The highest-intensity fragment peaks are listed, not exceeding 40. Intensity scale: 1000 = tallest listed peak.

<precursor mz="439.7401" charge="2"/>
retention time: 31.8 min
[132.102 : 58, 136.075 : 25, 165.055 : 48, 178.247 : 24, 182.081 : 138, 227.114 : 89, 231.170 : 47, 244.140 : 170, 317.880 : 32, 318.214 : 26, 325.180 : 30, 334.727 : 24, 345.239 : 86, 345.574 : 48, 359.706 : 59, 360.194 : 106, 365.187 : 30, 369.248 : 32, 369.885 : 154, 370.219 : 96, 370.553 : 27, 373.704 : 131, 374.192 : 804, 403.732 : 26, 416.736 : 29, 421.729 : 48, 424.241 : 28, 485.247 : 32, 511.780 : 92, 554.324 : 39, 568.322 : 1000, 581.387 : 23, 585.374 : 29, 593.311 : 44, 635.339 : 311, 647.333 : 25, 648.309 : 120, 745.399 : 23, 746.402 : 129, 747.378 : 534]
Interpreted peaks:
- y1 +L, 132.102
- y2 +V, 231.170
- y6, 635.339
- b2 +SR, 244.140
- b5 +PGS, 485.247
- b6 +Y, 648.309
- b7 +V, 747.378
- b7++, 374.192
- b2-NH3, 227.114
- b7-H2O++, 365.187
- imm Y, 136.075
Best hit: SRPGSYVL
How sure: almost certain
Molecular formula: C39H63N11O12; Monoisotopic mass: 877.4658 Da; Backbone bonds with an ion: 4 of 7; Organism: Homo sapiens; Precursor neutral mass: 877.466 Da

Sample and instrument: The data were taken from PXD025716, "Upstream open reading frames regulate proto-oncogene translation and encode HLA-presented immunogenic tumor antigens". Material from Homo sapiens was analysed. Sample conditions: material: CD34-enriched hematopoietic progenitor cells from mobilized blood; clinical group: benign (no hematological malignancy); extract: HLA class I peptides (W6/32 immunoaffinity); method: nano-LC-MS/MS, Orbitrap Fusion Lumos, CID, positive. There was no protease digestion in this experiment. Fragmentation method: CID.